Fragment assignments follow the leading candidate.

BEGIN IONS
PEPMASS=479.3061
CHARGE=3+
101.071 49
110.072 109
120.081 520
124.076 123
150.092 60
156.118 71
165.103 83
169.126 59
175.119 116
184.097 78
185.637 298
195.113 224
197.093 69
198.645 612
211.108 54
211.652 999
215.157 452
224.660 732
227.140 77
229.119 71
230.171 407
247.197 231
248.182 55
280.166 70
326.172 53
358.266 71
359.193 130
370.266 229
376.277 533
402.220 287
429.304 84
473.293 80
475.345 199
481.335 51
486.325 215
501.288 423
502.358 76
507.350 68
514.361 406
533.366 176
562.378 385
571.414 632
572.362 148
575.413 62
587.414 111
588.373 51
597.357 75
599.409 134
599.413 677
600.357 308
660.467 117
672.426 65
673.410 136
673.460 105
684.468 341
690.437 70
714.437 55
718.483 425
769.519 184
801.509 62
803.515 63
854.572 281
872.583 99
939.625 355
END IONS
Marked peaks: {"immonium Q": 101.071, "immonium F": 120.081, "b2++": 215.157, "intact tag": 230.171, "y1-H2O": 358.266, "y1": 376.277, "b2": 429.304, "y2": 475.345, "b3": 486.325, "y3": 562.378, "a4": 571.414, "b4": 599.409, "y4-H2O": 672.426, "y4-NH3": 673.410, "y4": 690.437}
Top hit: K(tmt)AGIFQSVK(tmt) (favoured, 70%); alternatively (tmt)-KAGIFQSVK(tmt) (outside chance, 30%)
Protein's organism: Homo sapiens

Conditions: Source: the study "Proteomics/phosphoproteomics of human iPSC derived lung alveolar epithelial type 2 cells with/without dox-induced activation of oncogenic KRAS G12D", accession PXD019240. The material is from Homo sapiens. Sample conditions: strain: iPSC line with NKX2-1 GFP and SFTPC tdTomato reporters; material: iPSC-derived alveolar epithelial type 2 cells; genotype: doxycycline-inducible KRAS G12D in AAVS1; extract: whole proteome; tmt mix: doxycycline vs vehicle. Cleaved with trypsin. The measurements were made on Q Exactive HF-X. The peak lists were processed by MaxQuant, which moves fragments of known charge to their 1+ m/z.